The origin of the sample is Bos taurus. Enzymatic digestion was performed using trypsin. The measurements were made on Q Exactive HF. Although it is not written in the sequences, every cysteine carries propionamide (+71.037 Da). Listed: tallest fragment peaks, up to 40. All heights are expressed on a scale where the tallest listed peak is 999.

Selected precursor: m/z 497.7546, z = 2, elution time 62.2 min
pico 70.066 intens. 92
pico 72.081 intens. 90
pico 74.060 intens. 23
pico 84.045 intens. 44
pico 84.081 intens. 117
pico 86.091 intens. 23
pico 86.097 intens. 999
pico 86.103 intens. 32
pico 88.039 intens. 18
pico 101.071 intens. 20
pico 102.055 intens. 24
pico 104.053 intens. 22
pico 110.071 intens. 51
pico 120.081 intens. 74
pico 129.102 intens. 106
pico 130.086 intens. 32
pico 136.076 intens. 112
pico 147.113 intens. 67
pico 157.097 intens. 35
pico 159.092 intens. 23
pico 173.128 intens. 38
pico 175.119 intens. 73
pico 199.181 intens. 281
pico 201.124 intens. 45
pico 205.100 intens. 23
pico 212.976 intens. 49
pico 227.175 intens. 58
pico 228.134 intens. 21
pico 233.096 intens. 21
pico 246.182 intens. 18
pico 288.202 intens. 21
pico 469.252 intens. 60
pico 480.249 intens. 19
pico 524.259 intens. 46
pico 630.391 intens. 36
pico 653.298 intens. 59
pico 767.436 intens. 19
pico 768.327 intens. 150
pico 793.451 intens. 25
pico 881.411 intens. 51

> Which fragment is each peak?
175.119 y1 +R, 524.259 y3 +YW, 653.298 y4 +E, 768.327 y5 +D, 881.411 y6 +L, 227.175 b2 +IL, 199.181 a2, 84.045 Imm-E-H2O, 86.097 Imm-L/I, 88.039 Imm-D, 102.055 Imm-E, 136.076 Imm-Y, 159.092 Imm-W

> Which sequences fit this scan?
- ILDEYWR | 98%

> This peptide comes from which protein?
Uromodulin (UMOD, P48733), residues 181 to 187.

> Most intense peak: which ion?
What appears at m/z 86.097 is Imm-L/I, namely the immonium ion of leucine or isoleucine.

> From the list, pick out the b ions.
b2.